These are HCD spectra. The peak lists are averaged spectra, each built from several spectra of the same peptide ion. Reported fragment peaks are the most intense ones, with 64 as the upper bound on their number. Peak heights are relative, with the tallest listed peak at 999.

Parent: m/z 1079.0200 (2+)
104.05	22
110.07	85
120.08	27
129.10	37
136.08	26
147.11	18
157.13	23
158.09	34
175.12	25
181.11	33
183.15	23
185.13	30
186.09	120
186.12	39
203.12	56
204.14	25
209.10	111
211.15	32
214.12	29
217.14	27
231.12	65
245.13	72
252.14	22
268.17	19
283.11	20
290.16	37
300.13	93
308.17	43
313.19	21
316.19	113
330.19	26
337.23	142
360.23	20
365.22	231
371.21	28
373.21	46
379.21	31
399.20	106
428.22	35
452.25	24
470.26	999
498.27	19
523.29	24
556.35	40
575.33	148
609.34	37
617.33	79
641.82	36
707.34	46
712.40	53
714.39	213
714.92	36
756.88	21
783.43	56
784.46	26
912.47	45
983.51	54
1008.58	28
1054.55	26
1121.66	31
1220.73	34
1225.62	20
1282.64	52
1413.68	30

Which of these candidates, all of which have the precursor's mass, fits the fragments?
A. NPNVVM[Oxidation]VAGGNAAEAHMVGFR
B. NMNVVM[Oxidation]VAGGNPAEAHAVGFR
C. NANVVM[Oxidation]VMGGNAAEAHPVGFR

It is C, NANVVM[Oxidation]VMGGNAAEAHPVGFR. Ion types: b and y; matched: 2 for A, 6 for B and 18 for C.

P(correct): 0.99
Identified fragments: 104.05 -> imm. M | 110.07 -> imm. H | 120.08 -> imm. F | 158.09 -> a2 | 175.12 -> y1 | 186.09 -> b2 | 283.11 -> b3-NH3 | 300.13 -> b3 | 313.19 -> NVV internal | 371.21 -> a4 | 379.21 -> y3 | 399.20 -> b4 | 498.27 -> b5 | 575.33 -> y5 | 641.82 -> y13++ | 707.34 -> y14++ | 712.40 -> y6 | 756.88 -> y15++ | 783.43 -> y7 | 912.47 -> y8 | 983.51 -> y9 | 1054.55 -> y10 | 1225.62 -> y12 | 1282.64 -> y13 | 1413.68 -> y14